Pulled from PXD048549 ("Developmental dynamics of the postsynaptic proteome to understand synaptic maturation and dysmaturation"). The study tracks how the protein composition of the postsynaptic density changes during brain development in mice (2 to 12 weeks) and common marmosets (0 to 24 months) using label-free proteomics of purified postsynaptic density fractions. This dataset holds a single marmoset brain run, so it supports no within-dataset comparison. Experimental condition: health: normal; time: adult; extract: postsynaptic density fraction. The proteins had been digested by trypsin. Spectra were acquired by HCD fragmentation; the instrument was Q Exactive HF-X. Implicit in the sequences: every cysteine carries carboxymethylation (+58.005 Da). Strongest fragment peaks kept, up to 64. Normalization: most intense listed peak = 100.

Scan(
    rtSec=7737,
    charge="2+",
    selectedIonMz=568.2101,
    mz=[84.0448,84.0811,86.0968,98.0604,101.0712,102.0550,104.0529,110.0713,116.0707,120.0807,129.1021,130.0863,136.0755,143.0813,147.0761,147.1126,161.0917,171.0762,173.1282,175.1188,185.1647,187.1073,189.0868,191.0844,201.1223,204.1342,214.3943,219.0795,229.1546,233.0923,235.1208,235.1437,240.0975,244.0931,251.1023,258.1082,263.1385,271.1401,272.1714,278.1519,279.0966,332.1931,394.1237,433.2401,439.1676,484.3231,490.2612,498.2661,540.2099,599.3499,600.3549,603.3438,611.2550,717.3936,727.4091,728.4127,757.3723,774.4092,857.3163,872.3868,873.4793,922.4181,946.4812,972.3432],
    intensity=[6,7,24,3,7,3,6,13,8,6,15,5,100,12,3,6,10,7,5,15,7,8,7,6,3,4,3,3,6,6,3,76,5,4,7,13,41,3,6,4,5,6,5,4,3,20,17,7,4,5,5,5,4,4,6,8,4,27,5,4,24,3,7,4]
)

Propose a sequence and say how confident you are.
YDDMATCMK
Match probability: 0.99

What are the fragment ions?
m/z 84.0811: immonium K-NH3
m/z 104.0529: immonium M
m/z 129.1021: y1-H2O+
m/z 130.0863: y1-NH3+
m/z 136.0755: immonium Y
m/z 147.1126: y1+
m/z 251.1023: a2+
m/z 278.1519: y2+
m/z 279.0966: b2+
m/z 394.1237: b3+
m/z 439.1676: y3+
m/z 540.2099: y4+
m/z 611.2550: y5+
m/z 857.3163: y7+
m/z 972.3432: y8+
Probably co-isolated: VYVGNLGTGAGK (2+, m/z 568.31): y2+ 204.1342, b2+ 263.1385, y4+ 332.1931, y5+ 433.2401, y6+ 490.2612, y7+ 603.3438, y9+ 774.4092, y10+ 873.4793